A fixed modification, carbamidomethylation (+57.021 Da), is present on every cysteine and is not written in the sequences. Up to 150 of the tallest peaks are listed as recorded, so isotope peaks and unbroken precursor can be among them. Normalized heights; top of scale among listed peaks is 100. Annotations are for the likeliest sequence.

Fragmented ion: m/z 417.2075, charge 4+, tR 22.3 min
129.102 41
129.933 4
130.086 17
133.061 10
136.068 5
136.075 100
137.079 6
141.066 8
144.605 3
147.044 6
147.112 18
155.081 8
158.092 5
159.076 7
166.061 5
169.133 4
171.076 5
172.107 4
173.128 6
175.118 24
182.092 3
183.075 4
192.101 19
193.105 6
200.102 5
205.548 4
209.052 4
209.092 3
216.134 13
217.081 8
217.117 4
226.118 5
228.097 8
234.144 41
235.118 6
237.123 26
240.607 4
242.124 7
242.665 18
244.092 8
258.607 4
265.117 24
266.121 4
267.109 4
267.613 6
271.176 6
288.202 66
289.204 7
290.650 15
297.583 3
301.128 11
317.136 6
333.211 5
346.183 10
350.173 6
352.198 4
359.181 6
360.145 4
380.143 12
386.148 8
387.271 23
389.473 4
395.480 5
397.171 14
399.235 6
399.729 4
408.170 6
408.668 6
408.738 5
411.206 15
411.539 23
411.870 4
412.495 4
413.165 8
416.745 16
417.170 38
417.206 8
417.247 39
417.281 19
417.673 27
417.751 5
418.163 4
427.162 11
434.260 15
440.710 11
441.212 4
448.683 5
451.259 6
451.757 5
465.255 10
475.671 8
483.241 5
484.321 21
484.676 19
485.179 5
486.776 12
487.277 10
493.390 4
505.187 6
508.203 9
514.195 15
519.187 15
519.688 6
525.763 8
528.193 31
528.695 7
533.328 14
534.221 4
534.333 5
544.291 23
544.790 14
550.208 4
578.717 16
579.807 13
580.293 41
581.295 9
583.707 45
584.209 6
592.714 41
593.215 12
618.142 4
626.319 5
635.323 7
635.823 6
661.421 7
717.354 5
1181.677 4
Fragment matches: 147.112 -> y1 | 234.144 -> y2 | 333.211 -> y3 | 434.260 -> y4 | 533.328 -> y5 | 661.421 -> y6 | 451.259 -> y9++ | 486.776 -> y10++ | 544.291 -> y11++ | 579.807 -> y12++ | 265.117 -> b2 | 380.143 -> b3 | 508.203 -> b4 | 129.102 -> y1-H2O | 130.086 -> y1-NH3 | 216.134 -> y2-H2O | 217.117 -> y2-NH3 | 635.323 -> y13-NH3++ | 237.123 -> a2 | 417.206 -> precursor++++ | 399.235 -> internal GNKV | 136.075 -> imm(Y) | 137.079 -> imm(Y) isotope | 266.121 -> b2 isotope | 451.757 -> y9++ isotope | 487.277 -> y10++ isotope | 534.333 -> y5 isotope | 544.790 -> y11++ isotope | 635.823 -> y13-NH3++ isotope
Best candidate: YTDQADAS[Dehydrated]GNKVTVSK
Confidence: strong
Other candidates: none close
Modifications: dehydration on S8 | Formula: C70H112N20O27 | Calculated mass: 1664.8006 Da | Bond coverage: 12 of 15 | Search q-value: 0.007 | Observed mass: 1664.801 Da | Stretches of unproven order: Y1-T2, S8-N10

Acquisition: The specimen is from Nitrososphaera viennensis EN76. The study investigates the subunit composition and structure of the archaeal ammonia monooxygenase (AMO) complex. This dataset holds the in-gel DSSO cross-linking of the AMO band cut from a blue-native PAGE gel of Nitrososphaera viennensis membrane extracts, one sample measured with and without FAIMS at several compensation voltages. The sample: strain: EN76; material: membrane protein complex (ammonia monooxygenase band); treatment: DSSO cross-linking; medium: freshwater medium with ammonium chloride and pyruvate, continuous culture; extract: DDM membrane extract, BN-PAGE band 7. The enzyme used for digestion was trypsin. For these measurements the instrument was Q Exactive HF and fragmentation was done by HCD.